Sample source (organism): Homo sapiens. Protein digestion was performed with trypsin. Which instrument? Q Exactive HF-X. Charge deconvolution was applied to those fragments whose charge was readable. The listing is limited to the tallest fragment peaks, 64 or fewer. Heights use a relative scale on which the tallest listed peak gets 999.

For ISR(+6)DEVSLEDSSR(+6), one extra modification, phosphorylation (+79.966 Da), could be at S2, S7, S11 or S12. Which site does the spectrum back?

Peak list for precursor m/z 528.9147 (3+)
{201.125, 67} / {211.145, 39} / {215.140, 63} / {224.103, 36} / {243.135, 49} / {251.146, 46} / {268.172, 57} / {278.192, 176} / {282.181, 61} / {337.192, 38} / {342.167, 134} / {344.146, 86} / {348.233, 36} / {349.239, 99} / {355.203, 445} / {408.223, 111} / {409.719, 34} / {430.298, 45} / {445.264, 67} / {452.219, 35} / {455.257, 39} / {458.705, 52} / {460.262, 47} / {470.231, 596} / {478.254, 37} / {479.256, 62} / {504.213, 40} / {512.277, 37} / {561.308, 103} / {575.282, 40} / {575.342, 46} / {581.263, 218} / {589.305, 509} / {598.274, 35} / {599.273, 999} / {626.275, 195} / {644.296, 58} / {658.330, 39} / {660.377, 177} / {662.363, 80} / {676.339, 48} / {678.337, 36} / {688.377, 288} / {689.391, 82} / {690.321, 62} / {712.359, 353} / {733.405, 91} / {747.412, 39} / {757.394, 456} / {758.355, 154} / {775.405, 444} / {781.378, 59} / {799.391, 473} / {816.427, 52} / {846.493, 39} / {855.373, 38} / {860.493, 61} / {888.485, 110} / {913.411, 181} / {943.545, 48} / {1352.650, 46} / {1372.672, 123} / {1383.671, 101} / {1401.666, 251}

The observation of b5^2+ at 344.146 and y7 at 799.391 is consistent with S2 and inconsistent with S7. What is seen for y4 at 470.231, y5 at 599.273 and y7 at 799.391 fits S2 and does not fit S11. The assignment to S2 agrees with y4 at 470.231, y5 at 599.273 and y7 at 799.391, while the assignment to S12 does not. Answer: S2 (IS(ph)R(+6)DEVSLEDSSR(+6)).

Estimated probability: 99%
Peak annotations:
201.125 SL internal
215.140 LE-28 internal
243.135 LE internal
251.146 y2-17
268.172 y2
337.192 y3-18
344.146 b5^2+
355.203 y3
452.219 y4-18
460.262 b4-98
470.231 y4
581.263 y5-18
589.305 b5-98
599.273 y5
688.377 b6-98
712.359 y6
775.405 b7-98
781.378 y7-18
799.391 y7
855.373 b7-18
888.485 b8-98